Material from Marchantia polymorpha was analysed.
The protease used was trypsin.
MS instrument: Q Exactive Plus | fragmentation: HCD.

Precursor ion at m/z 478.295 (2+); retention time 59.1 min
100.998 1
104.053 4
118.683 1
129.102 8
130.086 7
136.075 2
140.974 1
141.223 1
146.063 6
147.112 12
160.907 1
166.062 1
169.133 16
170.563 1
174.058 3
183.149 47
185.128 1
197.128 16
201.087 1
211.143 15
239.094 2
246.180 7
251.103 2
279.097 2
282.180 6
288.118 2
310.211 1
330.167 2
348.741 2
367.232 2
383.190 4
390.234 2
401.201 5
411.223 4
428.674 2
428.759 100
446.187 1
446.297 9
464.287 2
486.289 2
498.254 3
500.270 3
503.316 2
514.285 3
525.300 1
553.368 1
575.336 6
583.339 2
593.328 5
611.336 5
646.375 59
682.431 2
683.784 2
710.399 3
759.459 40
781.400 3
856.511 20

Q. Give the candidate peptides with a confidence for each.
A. VPIAESLVK
Certainty: 99%

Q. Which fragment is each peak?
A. {"y1-H2O": 129.102, "y1-NH3": 130.086, "y1": 147.112, "a2": 169.133, "internal PI-CO": 183.149, "internal IA": 185.128, "b2": 197.128, "internal AE": 201.087, "internal PI": 211.143, "y2": 246.180, "internal PIA": 282.180, "internal AES": 288.118, "b3": 310.211, "internal ESL": 330.167, "internal IAES": 401.201, "internal PIAE": 411.223, "y8 2+": 428.759, "y4": 446.297, "internal PIAES": 498.254, "y5": 575.336, "internal PIAESL": 611.336, "y6": 646.375, "b7": 710.399, "y7": 759.459, "y8": 856.511}

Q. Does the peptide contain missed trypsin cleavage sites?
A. No, none.

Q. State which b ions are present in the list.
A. b2, b3 and b7.

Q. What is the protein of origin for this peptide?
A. NADP-dependent glyceraldehyde-3-phosphate dehydrogenase (AXG93_3128s1080, A0A176WFT8), residues 93 to 101; number of other genes with the same peptide: 1.